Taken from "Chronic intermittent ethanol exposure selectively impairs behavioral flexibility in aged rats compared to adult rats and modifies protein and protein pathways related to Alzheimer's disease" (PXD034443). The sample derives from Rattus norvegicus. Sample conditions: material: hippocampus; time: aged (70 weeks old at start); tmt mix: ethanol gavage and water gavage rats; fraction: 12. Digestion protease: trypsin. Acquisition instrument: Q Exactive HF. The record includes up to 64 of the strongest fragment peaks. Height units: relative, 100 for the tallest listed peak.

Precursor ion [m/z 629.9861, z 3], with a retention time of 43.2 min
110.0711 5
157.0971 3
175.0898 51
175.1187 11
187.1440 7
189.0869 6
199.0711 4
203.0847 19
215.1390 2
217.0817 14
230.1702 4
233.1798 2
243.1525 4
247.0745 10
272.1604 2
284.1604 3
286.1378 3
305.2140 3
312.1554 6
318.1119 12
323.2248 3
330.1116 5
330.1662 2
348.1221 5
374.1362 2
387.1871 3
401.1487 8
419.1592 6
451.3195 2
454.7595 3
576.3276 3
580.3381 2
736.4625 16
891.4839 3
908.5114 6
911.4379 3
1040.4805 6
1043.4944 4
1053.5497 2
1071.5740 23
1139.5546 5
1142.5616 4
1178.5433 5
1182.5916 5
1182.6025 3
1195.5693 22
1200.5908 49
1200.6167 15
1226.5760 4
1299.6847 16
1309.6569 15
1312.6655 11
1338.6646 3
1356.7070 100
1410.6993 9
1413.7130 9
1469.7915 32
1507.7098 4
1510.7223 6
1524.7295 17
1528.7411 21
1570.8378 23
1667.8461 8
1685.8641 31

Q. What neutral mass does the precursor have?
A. First m/z − 1.00728, then × 3: 1886.936 Da.

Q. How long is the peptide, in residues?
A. Residue count: 14.

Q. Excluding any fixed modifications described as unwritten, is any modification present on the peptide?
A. Modified: yes (a TMTpro tag on K12).

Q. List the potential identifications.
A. AMDTLGVEYGDK(tmtpro)ER, almost certain, 99%

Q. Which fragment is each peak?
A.
| m/z | ion |
|---|---|
| 1356.7070 | y9 |
| 175.0898 | a2 |
| 1469.7915 | y10 |
| 1685.8641 | y12 |
| 1071.5740 | y6 |
| 1570.8378 | y11 |
| 203.0847 | b2 |
| 1299.6847 | y8 |
| 736.4625 | y3 |
| 1200.6167 | y7 |
| 217.0817 | int. DT |
| 318.1119 | b3 |
| 175.1187 | y1 |
| 247.0745 | int. MD |
| 1667.8461 | y12-H2O |
| 401.1487 | b4-H2O |
| 187.1440 | int. TL-CO |
| 419.1592 | b4 |
| 312.1554 | int. DTL-H2O |
| 189.0869 | int. DT-CO |
| 908.5114 | y5 |
| 330.1116 | int. MDT-H2O |
| 348.1221 | int. MDT |
| 199.0711 | int. DT-H2O |
| 387.1871 | int. DTLG |
| 891.4839 | y5-NH3 |
| 286.1378 | int. GVE |
| 1182.6025 | y7-H2O |
| 157.0971 | int. GV |
| 305.2140 | whole tag |
| 454.7595 | y5 2+ |
| 215.1390 | int. TL |
| 330.1662 | int. DTL |
| 272.1604 | int. TLG |

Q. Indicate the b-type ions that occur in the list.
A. b2, b3 and b4.

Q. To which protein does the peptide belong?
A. Guanine nucleotide-binding protein G(o) subunit alpha (Gnao1, P59215), residues 87 to 100.

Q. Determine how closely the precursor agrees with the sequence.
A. The error is -0.2 ppm, given a calculated m/z of 629.9862.